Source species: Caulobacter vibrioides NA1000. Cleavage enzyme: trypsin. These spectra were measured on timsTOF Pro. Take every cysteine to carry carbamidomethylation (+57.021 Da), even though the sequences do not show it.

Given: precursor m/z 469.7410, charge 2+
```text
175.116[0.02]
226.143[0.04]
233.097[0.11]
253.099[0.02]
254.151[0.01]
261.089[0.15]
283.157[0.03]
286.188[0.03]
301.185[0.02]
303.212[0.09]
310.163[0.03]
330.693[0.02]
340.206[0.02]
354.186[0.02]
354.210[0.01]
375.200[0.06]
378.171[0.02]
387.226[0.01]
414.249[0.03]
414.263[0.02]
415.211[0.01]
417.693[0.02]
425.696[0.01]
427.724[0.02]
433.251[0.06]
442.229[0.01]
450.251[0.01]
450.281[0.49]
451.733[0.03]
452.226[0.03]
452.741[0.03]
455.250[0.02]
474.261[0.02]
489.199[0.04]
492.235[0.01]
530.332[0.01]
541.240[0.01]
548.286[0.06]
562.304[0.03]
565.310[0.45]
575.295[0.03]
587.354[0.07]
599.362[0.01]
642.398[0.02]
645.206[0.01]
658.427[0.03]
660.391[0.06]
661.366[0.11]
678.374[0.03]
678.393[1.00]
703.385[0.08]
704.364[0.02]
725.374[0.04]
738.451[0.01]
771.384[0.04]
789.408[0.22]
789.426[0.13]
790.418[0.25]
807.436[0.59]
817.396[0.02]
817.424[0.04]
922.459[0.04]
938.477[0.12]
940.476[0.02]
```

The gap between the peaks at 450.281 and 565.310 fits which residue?
The match is aspartate (D): gap 115.029, residue mass 115.027.

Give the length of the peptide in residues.
Number of residues: 7.

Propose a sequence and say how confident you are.
MELDFKR
Estimated confidence: near certain, 99%
Close rivals: none close

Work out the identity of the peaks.
175.116 is y(1), 233.097 is a(2), 261.089 is b(2), 283.157 is y(4)++, 286.188 is y(2)-NH3, 303.212 is y(2), 330.693 is y(5)-H2O++, 433.251 is y(3)-NH3, 450.281 is y(3), 489.199 is b(4), 548.286 is y(4)-NH3, 565.310 is y(4), 661.366 is y(5)-NH3, 678.393 is y(5), 789.426 is y(6)-H2O, 790.418 is y(6)-NH3, 807.436 is y(6), 938.477 is precursor

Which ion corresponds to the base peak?
m/z: 678.393 | Ion: y(5) | Description: the last 5 residues (LDFKR), charge 1+